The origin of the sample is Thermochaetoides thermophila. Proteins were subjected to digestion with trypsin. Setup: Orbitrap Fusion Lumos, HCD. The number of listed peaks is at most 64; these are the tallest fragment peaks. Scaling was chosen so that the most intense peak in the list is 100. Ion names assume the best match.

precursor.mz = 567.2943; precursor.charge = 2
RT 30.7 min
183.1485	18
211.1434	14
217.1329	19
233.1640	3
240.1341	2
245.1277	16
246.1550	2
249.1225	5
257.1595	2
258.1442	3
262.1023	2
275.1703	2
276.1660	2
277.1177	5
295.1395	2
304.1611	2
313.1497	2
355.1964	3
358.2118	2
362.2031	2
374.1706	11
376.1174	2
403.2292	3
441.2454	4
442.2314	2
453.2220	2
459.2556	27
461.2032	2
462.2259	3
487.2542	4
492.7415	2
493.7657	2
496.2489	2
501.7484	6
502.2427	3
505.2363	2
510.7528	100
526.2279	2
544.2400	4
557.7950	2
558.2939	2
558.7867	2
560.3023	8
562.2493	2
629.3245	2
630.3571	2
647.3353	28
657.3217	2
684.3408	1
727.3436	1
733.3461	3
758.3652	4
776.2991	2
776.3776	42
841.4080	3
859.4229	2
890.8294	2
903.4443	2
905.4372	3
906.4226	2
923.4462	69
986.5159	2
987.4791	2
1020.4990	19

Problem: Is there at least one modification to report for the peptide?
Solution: No, nothing to report.

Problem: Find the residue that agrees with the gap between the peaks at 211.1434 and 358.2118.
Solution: The difference is 147.0684, which corresponds to phenylalanine (F), residue mass 147.0684.

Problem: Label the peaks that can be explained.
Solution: {"y2 +QK": 275.1703, "y3 +S": 362.2031, "y4 +P": 459.2556, "y5 +T": 560.3023, "y6 +S": 647.3353, "y7 +E": 776.3776, "y8 +F": 923.4462, "y8 2+": 462.2259, "y9 +P": 1020.4990, "y9 2+": 510.7528, "b2 +LP": 211.1434, "b3 +F": 358.2118, "b4 +E": 487.2542, "b8": 859.4229, "b9 +Q": 987.4791, "y2-H2O": 257.1595, "y2-NH3": 258.1442, "y4-H2O": 441.2454, "y4-NH3": 442.2314, "y6-H2O": 629.3245, "y7-H2O": 758.3652, "y8-H2O": 905.4372, "y8-NH3": 906.4226, "y8-H2O 2+": 453.2220, "y9-H2O 2+": 501.7484, "y9-NH3 2+": 502.2427, "b6-H2O": 657.3217, "b8-H2O": 841.4080, "a2": 183.1485, "p-H2O 2+": 558.2939, "p-NH3 2+": 558.7867, "internal PF-CO": 217.1329, "internal PF": 245.1277, "internal FE-CO": 249.1225, "internal FE": 277.1177, "internal PSQ-H2O": 295.1395, "internal PSQ": 313.1497, "internal PFE": 374.1706, "internal PFES": 461.2032, "internal PFEST": 562.2493}

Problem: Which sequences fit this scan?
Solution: LPFESTPSQK, 0.99